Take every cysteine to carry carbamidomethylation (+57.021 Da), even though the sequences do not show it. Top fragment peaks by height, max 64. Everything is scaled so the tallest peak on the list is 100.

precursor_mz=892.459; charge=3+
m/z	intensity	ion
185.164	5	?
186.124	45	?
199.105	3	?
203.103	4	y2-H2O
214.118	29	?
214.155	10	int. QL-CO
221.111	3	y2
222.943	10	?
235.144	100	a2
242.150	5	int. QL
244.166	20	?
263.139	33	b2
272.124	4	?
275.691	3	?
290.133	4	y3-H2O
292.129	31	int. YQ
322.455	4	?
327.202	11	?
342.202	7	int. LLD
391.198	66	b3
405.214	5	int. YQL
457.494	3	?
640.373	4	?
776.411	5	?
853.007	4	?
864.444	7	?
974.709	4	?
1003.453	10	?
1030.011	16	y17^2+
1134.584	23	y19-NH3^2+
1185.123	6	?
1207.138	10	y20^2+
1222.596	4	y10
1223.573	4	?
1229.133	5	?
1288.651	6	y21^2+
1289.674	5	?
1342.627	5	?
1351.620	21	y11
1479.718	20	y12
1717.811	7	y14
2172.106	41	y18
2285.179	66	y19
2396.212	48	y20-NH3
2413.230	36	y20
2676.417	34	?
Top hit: VYQLLDLLTHKEYDRLFGYSTT (probable, 90%)
Modifications: none
Monoisotopic mass: 2674.3643 Da
Explained intensity: 71%
From protein: Uncharacterized protein (NVIE_016770, A0A060HR10)
Residues: 52-73
Species: Nitrososphaera viennensis
Measured neutral mass: 2674.355 Da
Order not shown by the fragments: D6-L8, T9-H10, Y13-S20

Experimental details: The specimen is from Nitrososphaera viennensis EN76. Sample conditions: strain: EN76; material: cells; treatment: copper limitation (TETA chelator); time: 13 days; extract: TRIzol protein extract. The proteins were cleaved with trypsin. Which instrument? Q Exactive Plus. Fragments with a clear isotope pattern were recalculated as singly charged ions.